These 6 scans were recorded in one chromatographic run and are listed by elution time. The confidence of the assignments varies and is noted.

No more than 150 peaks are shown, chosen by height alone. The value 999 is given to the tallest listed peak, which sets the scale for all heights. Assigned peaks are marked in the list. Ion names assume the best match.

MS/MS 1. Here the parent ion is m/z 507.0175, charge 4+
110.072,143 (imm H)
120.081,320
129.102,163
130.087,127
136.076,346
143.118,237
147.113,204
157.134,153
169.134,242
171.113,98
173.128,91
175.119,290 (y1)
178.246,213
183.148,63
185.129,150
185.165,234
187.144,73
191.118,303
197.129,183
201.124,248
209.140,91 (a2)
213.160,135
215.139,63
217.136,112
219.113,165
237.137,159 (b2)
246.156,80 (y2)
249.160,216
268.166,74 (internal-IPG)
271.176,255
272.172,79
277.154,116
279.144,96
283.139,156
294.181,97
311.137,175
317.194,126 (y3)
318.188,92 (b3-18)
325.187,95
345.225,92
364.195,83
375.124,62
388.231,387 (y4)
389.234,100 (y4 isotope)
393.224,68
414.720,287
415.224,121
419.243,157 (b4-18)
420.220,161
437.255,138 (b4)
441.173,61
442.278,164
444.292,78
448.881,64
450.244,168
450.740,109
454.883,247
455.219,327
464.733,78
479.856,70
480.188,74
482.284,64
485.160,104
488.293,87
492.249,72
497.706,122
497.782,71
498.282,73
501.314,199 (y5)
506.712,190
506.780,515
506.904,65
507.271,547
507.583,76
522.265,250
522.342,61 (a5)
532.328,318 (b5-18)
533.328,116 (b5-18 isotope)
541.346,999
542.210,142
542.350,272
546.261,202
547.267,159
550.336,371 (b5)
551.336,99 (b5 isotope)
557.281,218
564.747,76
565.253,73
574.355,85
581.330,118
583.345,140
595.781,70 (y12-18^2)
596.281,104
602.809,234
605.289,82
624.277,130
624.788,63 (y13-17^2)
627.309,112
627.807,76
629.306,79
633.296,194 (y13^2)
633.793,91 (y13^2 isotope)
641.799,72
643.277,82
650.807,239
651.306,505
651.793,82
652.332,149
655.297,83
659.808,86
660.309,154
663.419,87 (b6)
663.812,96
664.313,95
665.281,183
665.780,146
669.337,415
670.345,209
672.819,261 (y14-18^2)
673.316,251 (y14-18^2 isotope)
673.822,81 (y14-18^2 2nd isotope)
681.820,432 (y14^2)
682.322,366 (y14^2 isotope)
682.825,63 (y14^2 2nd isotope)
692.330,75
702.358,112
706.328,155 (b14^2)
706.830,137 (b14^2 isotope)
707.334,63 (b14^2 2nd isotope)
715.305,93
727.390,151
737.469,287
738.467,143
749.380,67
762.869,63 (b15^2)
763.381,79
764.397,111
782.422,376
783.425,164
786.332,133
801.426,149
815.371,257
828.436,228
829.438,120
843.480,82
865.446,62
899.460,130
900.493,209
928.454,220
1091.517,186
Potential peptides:
1) HVVTLIPGDGTGPELIAAAR, carrying a calcium ion in place of two protons (+37.947 Da) at an undetermined site, good
Precursor neutral mass: 2024.041 Da

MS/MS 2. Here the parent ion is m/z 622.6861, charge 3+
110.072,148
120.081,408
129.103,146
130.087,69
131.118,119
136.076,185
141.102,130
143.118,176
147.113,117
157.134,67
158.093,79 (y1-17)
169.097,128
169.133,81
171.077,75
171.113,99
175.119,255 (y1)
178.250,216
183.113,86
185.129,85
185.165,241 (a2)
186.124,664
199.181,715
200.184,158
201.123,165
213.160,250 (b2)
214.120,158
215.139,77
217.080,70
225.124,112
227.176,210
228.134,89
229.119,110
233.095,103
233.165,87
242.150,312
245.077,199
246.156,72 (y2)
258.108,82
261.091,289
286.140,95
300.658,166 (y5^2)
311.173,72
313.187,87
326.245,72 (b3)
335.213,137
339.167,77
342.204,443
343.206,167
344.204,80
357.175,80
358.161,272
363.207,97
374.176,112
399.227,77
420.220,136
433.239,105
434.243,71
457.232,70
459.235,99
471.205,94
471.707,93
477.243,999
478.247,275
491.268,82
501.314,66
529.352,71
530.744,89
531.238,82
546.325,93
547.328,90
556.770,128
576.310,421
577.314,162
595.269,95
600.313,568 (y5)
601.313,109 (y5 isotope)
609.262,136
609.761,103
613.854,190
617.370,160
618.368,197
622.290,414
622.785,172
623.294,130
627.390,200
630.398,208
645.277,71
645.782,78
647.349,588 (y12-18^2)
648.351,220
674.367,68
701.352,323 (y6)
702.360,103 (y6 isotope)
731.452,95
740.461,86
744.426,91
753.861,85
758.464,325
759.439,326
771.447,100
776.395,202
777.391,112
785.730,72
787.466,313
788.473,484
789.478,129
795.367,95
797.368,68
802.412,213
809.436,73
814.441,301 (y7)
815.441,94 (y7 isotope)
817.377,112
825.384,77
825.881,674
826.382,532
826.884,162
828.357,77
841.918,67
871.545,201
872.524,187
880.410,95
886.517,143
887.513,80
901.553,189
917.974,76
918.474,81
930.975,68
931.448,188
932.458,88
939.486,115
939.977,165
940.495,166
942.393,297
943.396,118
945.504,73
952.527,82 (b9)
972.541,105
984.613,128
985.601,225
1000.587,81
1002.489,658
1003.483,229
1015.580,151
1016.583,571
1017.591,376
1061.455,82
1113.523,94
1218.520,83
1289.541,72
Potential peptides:
1) VLILDEPTAVLTPQEAR as its M+1 isotope, fair
Precursor neutral mass: 1865.036 Da (M+1 peak)

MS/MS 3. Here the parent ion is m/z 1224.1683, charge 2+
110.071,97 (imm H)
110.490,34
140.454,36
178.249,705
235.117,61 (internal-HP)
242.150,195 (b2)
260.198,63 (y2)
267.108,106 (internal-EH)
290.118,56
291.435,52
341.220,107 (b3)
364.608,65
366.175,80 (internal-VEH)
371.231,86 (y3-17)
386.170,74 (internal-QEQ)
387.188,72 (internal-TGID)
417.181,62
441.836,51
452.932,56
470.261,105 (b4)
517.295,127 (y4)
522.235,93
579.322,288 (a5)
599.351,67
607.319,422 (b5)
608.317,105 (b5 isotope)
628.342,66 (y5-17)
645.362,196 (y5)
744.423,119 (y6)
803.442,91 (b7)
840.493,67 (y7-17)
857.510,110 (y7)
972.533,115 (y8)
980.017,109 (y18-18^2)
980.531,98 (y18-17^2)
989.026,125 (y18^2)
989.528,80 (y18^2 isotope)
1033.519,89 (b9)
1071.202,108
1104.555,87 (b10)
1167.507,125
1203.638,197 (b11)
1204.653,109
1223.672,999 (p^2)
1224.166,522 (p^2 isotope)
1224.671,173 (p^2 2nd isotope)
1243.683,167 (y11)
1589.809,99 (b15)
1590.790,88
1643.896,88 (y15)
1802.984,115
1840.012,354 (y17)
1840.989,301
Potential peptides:
1) IQVEHPVTEAVTGIDLVQEQIK as its M+1 isotope, firm
Chemical formula: C108H180N28O36
Calculated monoisotopic mass: 2445.3115 Da
Precursor neutral mass: 2446.322 Da (M+1 peak)
Order not fixed by the main ion series: I1-Q2, P6-V7, T8-E9, T12-I14, E19-Q20, I21-K22

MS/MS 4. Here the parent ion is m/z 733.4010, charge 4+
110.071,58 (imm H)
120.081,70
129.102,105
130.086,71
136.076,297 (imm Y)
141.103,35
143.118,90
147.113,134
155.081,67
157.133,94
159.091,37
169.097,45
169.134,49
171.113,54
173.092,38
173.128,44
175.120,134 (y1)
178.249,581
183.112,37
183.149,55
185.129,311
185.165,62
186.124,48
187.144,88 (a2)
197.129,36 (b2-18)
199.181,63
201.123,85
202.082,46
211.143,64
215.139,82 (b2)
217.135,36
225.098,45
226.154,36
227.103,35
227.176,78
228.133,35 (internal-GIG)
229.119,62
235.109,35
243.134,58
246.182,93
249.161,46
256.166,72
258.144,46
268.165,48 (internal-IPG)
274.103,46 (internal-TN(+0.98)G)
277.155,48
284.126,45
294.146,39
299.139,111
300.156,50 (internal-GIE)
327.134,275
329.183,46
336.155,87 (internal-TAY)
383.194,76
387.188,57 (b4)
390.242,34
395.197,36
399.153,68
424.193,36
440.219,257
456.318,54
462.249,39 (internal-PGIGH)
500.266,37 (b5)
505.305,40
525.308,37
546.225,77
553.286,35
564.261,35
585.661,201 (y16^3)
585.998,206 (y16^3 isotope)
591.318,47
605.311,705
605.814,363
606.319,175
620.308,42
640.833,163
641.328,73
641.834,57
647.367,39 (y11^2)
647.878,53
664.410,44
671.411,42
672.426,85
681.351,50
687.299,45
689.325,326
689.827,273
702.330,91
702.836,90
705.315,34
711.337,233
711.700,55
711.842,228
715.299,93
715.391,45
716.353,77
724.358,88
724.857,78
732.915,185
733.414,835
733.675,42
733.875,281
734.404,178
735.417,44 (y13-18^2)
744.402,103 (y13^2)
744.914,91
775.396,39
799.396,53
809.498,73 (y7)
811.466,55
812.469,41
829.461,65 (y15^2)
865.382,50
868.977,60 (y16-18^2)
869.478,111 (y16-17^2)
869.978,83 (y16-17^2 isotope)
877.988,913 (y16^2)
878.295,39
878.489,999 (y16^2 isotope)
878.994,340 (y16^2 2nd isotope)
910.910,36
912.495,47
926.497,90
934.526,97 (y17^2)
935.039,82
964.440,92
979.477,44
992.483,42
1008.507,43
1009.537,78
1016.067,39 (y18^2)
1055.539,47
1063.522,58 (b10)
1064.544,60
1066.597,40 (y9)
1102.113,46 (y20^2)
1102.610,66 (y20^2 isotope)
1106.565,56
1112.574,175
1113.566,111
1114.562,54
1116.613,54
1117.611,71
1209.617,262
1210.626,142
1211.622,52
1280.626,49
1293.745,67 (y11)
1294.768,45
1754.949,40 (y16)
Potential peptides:
1) LTN(+0.98)GIEVTAYIPGIGHNLQEHSVVLVR, fair
Precursor neutral mass: 2929.575 Da

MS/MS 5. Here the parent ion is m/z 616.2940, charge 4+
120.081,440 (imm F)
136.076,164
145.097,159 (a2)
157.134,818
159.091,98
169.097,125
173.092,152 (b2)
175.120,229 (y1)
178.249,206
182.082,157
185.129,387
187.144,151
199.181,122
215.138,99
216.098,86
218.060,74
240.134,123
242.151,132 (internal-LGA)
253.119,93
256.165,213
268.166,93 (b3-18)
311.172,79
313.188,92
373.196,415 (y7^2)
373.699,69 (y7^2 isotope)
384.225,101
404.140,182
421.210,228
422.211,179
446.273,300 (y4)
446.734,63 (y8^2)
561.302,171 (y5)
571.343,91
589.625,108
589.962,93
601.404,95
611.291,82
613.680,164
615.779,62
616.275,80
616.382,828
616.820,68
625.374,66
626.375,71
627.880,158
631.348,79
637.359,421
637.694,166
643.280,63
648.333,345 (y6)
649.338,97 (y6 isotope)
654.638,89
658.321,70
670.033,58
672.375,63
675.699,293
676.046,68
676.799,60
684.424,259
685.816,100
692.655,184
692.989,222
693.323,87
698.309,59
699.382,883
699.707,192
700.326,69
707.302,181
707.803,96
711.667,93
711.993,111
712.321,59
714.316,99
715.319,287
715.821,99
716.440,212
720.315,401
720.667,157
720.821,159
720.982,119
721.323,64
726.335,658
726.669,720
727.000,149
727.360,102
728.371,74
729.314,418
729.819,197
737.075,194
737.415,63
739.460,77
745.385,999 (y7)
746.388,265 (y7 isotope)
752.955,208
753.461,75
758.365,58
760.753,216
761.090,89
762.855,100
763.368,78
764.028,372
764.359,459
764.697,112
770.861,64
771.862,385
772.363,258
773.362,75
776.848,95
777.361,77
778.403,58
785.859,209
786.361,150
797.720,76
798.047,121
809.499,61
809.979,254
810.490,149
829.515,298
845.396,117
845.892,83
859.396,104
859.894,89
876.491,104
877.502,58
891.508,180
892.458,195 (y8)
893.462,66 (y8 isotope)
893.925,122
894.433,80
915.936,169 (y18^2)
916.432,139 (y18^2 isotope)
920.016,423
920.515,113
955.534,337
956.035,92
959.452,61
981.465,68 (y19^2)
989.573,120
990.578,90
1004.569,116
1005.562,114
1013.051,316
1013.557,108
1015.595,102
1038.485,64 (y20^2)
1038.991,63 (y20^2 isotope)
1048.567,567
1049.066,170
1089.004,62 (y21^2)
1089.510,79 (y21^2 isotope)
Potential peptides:
1) ATITNMGAELGATTSIFPSDAVTR + a calcium ion in place of two protons (+37.947 Da) (site open), tentative
Precursor neutral mass: 2461.147 Da

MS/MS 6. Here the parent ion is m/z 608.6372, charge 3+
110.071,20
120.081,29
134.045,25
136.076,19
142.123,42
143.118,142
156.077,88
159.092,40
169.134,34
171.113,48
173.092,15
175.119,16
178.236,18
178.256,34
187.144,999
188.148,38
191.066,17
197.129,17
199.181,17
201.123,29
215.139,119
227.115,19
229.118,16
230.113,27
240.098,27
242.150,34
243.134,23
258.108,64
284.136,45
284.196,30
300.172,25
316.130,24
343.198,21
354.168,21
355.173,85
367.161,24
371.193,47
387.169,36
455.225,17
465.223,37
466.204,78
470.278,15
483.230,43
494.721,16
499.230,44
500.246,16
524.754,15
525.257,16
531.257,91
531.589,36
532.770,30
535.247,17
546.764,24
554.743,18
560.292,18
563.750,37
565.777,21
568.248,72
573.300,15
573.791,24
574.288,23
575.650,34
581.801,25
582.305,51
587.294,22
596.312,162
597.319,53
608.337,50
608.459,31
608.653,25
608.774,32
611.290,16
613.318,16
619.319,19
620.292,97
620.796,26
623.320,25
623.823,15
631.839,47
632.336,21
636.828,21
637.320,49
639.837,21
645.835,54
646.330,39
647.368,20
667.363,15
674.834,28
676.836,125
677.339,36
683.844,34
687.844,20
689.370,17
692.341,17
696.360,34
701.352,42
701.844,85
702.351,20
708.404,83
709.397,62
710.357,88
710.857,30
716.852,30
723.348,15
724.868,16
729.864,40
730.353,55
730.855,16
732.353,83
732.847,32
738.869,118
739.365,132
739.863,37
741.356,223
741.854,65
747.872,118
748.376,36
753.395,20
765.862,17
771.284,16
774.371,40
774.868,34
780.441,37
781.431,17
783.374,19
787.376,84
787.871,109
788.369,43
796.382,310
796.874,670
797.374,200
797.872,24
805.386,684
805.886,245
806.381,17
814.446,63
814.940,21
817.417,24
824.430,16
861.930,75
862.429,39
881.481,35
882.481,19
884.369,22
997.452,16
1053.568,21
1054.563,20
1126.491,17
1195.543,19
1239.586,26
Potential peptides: no confident match
Precursor neutral mass: 1822.890 Da

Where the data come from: Organism(s): Moorella thermoacetica ATCC 39073. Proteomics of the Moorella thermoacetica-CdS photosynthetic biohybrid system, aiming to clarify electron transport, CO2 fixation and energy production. Sample details: strain: ATCC 39073. Proteolytic enzyme: trypsin. Setup: Orbitrap Fusion Lumos, HCD.